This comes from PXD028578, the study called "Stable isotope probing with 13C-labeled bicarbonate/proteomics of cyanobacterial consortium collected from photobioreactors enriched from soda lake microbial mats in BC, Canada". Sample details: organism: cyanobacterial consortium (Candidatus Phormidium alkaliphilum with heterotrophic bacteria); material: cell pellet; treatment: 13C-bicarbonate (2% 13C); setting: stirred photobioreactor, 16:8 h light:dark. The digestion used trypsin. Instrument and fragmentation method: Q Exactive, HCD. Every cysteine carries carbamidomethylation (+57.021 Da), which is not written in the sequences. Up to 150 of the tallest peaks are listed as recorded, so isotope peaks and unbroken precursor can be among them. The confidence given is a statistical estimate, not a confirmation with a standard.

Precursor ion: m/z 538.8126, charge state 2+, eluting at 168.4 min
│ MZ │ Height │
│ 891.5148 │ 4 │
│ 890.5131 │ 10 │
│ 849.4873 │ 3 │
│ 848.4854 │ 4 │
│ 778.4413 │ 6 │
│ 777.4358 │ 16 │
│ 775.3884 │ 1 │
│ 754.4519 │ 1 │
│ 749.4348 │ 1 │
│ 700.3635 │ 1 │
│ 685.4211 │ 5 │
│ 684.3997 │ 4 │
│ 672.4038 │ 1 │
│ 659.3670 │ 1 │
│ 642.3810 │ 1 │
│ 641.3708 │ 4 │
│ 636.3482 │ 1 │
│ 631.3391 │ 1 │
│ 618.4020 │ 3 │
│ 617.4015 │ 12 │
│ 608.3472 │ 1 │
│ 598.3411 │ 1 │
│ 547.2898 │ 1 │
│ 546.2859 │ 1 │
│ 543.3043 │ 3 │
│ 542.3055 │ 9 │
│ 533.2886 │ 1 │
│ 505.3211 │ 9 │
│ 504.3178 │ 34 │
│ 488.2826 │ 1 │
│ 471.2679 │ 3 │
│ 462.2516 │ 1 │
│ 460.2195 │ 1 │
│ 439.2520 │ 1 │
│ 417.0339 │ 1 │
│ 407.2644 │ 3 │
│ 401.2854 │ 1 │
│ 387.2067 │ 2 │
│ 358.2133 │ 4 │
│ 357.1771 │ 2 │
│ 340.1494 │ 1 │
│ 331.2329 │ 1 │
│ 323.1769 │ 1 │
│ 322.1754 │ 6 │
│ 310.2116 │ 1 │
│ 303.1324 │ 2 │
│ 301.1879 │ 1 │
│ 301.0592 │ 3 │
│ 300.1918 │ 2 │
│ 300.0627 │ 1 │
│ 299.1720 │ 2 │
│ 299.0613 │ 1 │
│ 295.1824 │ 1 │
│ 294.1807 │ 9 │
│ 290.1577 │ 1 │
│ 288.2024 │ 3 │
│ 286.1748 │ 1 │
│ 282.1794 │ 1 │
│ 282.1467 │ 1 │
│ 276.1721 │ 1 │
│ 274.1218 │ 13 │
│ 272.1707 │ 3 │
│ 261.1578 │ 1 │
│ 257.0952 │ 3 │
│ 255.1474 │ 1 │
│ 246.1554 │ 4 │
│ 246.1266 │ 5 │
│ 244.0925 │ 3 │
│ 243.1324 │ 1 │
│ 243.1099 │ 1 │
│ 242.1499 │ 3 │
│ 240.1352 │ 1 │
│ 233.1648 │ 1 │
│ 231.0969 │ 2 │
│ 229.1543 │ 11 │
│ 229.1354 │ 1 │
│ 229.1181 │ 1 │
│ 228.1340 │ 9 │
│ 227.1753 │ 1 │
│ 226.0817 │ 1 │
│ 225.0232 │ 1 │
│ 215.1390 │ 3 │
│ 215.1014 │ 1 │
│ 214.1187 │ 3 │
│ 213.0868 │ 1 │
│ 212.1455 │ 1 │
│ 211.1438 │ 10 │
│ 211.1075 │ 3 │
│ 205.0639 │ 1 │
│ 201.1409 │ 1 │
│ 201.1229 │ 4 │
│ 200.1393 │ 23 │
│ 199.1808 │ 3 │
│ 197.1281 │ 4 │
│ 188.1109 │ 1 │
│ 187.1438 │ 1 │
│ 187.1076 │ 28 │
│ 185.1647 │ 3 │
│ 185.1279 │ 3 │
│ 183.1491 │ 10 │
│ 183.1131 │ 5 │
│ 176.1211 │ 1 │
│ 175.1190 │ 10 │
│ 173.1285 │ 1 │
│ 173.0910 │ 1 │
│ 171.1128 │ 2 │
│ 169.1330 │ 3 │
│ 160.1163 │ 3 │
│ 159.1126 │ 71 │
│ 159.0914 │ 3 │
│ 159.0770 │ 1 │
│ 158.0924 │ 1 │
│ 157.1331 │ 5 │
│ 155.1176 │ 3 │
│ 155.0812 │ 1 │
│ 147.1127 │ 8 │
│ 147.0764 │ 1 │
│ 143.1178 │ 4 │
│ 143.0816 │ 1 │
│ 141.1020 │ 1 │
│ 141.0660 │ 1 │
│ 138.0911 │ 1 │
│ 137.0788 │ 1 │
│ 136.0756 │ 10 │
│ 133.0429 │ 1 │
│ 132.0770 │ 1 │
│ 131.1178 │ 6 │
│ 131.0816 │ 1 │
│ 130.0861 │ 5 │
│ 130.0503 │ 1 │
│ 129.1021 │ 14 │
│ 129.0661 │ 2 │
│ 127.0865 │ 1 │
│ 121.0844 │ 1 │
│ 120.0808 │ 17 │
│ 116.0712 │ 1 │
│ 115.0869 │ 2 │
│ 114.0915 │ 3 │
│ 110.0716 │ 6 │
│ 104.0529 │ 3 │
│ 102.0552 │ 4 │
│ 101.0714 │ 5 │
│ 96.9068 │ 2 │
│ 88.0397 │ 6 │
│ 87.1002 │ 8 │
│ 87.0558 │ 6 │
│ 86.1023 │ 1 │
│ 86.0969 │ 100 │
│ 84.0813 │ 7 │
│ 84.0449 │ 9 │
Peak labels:
ion	m/z
y1	147.11
y2	294.18
y3	407.26
y4	504.32
y5	617.40
y6	777.44
y7	890.51
b2	187.11
b3	300.19
b4	460.22
y1-H2O	129.10
y1-NH3	130.09
y2-H2O	276.17
b3-H2O	282.18
a2	159.11
internal IP-CO	183.15
internal IP	211.14
internal IF-CO	233.16
internal LC-CO	246.13
internal IF	261.16
internal LC	274.12
internal PIF	358.21
internal LCI	387.21
K-NH3 immonium	84.08
L/I immonium	86.10
F immonium	120.08
C(cam) immonium	133.04
L/I immonium 13C	87.10
F immonium 13C	121.08
a2 13C	160.12
b2 13C	188.11
internal IP 13C	212.15
y2 13C	295.18
y4 13C	505.32
y5 13C	618.40
y6 13C	778.44
y7 13C	891.51
Best match: SVLCIPIFK
Estimated probability: 0.99
Modified residues: only the fixed ones; Formula: C51H85N11O12S; Calculated mass: 1075.6100 Da; Precursor error: +0.6 ppm; Share of listed intensity explained: 59%; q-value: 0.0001